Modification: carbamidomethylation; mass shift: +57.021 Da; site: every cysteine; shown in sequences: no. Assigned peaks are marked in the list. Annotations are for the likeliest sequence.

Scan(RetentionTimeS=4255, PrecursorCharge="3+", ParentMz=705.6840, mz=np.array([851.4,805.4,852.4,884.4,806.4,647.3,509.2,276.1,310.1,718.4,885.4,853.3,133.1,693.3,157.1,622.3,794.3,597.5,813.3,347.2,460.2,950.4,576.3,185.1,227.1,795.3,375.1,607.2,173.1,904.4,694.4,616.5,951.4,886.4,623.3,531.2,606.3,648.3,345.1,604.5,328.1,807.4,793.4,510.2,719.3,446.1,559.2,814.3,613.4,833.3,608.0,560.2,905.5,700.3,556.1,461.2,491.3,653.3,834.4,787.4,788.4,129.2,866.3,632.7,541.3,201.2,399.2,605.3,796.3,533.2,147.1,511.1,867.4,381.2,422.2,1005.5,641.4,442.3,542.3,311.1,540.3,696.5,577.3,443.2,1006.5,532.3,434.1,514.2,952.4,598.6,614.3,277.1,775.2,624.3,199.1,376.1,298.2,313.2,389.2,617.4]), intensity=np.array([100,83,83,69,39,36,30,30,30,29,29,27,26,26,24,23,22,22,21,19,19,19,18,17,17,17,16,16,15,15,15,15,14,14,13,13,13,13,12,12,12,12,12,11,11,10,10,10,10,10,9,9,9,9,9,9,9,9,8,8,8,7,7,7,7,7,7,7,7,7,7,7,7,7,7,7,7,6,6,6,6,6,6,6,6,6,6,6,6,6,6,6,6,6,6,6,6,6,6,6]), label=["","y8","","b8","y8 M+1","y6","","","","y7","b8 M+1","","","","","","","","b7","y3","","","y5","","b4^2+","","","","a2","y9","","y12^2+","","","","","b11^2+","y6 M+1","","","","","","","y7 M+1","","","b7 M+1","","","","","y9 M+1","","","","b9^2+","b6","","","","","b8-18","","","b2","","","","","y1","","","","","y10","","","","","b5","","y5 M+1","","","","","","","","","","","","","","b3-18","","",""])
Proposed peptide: TVDHSLCAPETVSAATQTVK
Assignment confidence: firm
Formula: C88H147N25O33S
Monoisotopic mass: 2114.0314 Da
Precursor mass error: -0.6 ppm
Matched intensity: 34%
Precursor neutral mass: 2114.030 Da
Peptide ends: one end was not made by the enzyme
Order taken from the database: T1-V2, D3-H4, T16-Q17, T18-V19

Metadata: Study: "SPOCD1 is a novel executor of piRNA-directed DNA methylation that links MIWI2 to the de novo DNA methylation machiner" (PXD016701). Taxonomy: Mus musculus. Experimental condition: material: foetal testis; time: embryonic day 16.5; genotype: Spocd1 HA-tagged (Spocd1HA/+); treatment: benzonase; extract: anti-HA immunoprecipitation. The proteins had been digested by trypsin. Recorded with HCD fragmentation (instrument: Orbitrap Fusion Lumos). Fragment tolerance: 0.5 m/z.